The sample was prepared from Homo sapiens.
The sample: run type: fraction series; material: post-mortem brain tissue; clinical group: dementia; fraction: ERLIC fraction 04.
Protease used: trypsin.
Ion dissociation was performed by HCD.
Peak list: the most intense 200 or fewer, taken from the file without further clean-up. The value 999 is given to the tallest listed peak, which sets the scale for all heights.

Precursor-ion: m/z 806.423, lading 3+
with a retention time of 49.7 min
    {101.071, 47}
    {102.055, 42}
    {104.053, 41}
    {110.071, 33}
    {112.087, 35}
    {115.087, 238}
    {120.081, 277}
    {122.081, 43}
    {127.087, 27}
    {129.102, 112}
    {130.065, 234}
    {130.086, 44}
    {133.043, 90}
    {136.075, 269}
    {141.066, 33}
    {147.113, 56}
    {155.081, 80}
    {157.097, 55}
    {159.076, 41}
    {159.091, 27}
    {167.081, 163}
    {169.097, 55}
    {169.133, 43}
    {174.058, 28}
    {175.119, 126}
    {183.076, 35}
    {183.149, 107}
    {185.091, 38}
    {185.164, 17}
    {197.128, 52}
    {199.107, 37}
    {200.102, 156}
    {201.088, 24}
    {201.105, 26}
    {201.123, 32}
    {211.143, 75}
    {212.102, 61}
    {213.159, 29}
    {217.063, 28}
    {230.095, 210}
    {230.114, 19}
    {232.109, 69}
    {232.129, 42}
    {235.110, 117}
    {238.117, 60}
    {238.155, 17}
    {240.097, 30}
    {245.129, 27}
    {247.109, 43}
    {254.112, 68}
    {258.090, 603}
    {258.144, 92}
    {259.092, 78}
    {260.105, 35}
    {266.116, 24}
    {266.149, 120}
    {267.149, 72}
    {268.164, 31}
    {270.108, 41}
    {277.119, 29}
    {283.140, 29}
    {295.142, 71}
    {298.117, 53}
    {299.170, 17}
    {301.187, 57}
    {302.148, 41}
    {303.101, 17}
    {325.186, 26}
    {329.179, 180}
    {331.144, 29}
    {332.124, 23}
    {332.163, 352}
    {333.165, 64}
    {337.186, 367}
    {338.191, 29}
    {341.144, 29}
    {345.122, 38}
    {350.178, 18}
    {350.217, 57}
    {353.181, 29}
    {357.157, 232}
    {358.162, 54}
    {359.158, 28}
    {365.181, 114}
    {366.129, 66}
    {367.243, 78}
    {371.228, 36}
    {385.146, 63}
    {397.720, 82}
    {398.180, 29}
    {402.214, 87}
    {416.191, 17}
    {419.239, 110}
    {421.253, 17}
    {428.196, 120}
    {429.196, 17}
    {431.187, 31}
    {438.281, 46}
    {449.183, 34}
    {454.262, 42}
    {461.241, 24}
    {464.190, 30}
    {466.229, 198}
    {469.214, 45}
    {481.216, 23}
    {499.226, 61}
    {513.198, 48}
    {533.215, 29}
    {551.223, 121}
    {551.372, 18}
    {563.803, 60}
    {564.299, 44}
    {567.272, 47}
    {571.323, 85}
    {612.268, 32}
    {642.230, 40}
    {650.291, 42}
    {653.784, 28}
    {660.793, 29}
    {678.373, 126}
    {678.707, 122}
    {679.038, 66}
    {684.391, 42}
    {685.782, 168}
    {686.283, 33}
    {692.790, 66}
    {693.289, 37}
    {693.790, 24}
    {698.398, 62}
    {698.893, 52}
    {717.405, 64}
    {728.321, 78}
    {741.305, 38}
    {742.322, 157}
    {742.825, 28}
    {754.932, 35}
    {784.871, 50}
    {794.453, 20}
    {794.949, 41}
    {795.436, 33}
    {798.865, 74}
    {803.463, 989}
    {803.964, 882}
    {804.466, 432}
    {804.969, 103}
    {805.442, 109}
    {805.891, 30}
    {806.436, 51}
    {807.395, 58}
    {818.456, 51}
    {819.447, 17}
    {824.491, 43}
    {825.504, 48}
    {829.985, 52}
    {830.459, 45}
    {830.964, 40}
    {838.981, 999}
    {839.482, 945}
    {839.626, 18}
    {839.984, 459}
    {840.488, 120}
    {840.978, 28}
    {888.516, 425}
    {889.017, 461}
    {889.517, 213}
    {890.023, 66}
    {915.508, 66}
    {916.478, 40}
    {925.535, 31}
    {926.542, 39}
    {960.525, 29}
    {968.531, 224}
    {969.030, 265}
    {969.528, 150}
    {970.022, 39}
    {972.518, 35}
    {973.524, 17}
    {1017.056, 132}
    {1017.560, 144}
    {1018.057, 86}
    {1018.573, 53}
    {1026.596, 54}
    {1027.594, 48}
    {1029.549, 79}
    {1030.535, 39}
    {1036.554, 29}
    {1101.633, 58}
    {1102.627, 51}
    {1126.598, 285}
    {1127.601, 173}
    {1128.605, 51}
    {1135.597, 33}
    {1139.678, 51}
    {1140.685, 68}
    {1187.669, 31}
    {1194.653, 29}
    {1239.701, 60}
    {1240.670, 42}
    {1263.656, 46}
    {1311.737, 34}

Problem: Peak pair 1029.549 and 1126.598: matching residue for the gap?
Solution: The distance between the peaks is 97.049, which fits the residue mass of proline (P), 97.053.

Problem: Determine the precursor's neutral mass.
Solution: Computed: 2416.247 Da. Method: (m/z − 1.00728) × 3.

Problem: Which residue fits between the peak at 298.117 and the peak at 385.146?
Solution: Peak-to-peak difference 87.029; matches serine (S), residue mass 87.032.

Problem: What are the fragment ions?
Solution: 175.119 y1; 419.239 y3; 717.405 y6; 818.456 y7; 915.508 y8; 972.518 y9; 1029.549 y10; 1126.598 y11; 563.803 y11++; 698.398 y13++; 754.932 y14++; 803.463 y15++; 838.981 y16++; 888.516 y17++; 968.531 y18++; 1017.056 y19++; 678.373 y19+++; 298.117 b2; 385.146 b3; 642.230 b5; 741.305 b6; 402.214 y3-NH3; 794.453 y15-H2O++; 794.949 y15-NH3++; 829.985 y16-H2O++; 830.459 y16-NH3++; 464.190 b4-H2O; 357.157 a3; 212.102 int. PGG; 268.164 int. VAP; 299.170 int. GLQ; 325.186 int. LPGG; 331.144 int. C[Carbamidomethyl]VA; 345.122 int. SPC[Carbamidomethyl]; 367.243 int. PLR; 428.196 int. PC[Carbamidomethyl]VA; 438.281 int. APLR; 101.071 Q immonium; 112.087 R-NH3 immonium; 120.081 F immonium; 133.043 C(cam) immonium; 159.091 W immonium; 358.162 a3 M+1; 429.196 int. PC[Carbamidomethyl]VA M+1; 564.299 y11++ M+1; 678.707 y19+++ M+1; 679.038 y19+++ M+2; 803.964 y15++ M+1; 804.466 y15++ M+2; 804.969 y15++ M+3; 830.964 y16-NH3++ M+1; 839.482 y16++ M+1; 839.984 y16++ M+2; 840.488 y16++ M+3; 889.017 y17++ M+1; 889.517 y17++ M+2; 890.023 y17++ M+3; 969.030 y18++ M+1; 969.528 y18++ M+2; 970.022 y18++ M+3; 973.524 y9 M+1; 1017.560 y19++ M+1; 1018.057 y19++ M+2; 1127.601 y11 M+1; 1128.605 y11 M+2

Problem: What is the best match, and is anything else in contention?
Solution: [Gln->pyro-Glu]-QWSPC[Carbamidomethyl]VAPLRLPGGPTGLQPFR (confident)